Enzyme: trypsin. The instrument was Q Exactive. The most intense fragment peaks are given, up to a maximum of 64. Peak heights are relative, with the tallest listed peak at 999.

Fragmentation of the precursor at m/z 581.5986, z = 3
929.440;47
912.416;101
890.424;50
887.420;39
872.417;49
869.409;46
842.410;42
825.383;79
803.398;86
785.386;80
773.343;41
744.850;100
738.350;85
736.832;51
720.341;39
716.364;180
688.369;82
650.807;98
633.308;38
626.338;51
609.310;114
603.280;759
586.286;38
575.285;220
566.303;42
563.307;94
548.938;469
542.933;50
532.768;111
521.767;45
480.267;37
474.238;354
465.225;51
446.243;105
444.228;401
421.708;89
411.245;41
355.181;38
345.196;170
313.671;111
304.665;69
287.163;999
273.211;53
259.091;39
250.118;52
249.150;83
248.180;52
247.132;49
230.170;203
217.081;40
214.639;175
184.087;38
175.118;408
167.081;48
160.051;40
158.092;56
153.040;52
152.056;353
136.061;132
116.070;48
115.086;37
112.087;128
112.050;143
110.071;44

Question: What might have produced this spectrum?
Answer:
1. [+229.1629]-DEELSSEES[+79.9663]PRR | 99%

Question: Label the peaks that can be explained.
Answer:
Imm-R-NH3	112.09
y1-NH3	158.09
y1	175.12
y3²⁺	214.64
int. SE	217.08
whole tag	230.17
y4-H3PO4²⁺	249.15
int. EE	259.09
y5-H3PO4²⁺	313.67
b1	345.20
y3-NH3	411.25
y7-H3PO4²⁺	421.71
a2	446.24
y8-H3PO4²⁺	465.23
b2	474.24
y9-H3PO4²⁺	521.77
prec-H3PO4³⁺	548.94
a3	575.29
y10-H3PO4²⁺	586.29
b3	603.28
y5-H3PO4	626.34
y11-H3PO4²⁺	650.81
a4	688.37
b4	716.36
b5-H2O	785.39
b5	803.40
y7-H3PO4	842.41
b6-H2O	872.42
b6	890.42
y8-H3PO4	929.44

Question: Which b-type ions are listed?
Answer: b1, b2, b3, b4, b5 and b6.

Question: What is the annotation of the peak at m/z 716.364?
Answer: You are looking at b4 at m/z 716.364, which corresponds to the first 4 residues (DEEL), charge 1+.